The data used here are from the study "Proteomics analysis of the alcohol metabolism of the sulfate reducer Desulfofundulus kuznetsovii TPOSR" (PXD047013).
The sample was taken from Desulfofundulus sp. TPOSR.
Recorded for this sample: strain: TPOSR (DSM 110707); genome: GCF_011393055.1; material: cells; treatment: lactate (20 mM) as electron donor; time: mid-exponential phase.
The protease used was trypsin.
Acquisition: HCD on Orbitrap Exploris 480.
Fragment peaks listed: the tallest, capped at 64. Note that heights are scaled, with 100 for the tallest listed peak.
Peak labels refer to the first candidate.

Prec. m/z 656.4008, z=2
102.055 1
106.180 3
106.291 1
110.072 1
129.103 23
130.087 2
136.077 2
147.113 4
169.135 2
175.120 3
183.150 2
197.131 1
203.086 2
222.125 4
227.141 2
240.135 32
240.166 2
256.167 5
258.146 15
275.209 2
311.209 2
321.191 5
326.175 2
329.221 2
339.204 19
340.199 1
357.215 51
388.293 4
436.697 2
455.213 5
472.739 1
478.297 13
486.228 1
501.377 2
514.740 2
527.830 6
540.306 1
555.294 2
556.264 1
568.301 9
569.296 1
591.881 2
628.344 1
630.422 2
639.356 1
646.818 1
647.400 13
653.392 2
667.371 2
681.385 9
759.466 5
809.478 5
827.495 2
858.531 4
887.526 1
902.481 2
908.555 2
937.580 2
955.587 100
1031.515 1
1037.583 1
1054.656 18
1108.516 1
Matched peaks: 955.587 (y8), 357.215 (b3), 240.135 (b2-H2O), 129.103 (y1-H2O), 339.204 (b3-H2O), 1054.656 (y9), 258.146 (b2), 478.297 (y8(2+)), 647.400 (p-H2O(2+)), 681.385 (PVEEIL internal), 568.301 (PVEEI internal), 527.830 (y9(2+)), 455.213 (PVEE internal), 759.466 (y6), 858.531 (y7), 147.113 (y1), 388.293 (y3), 937.580 (y8-H2O), 275.209 (y2), 591.881 (y10(2+)), 501.377 (y4), 630.422 (y5), 329.221 (a3), 130.087 (y1-NH3), 326.175 (PVE internal), 169.135 (VP-CO internal), 1037.583 (b9), 197.131 (VP internal), 102.055 (a1)
Call: EKVPVEEILKK
P(correct): 0.99
Competing matches: -
Bond coverage: 10 of 10
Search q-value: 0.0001
Protein match: Phosphomethylpyrimidine synthase (thiC, A0A1M6JLY2)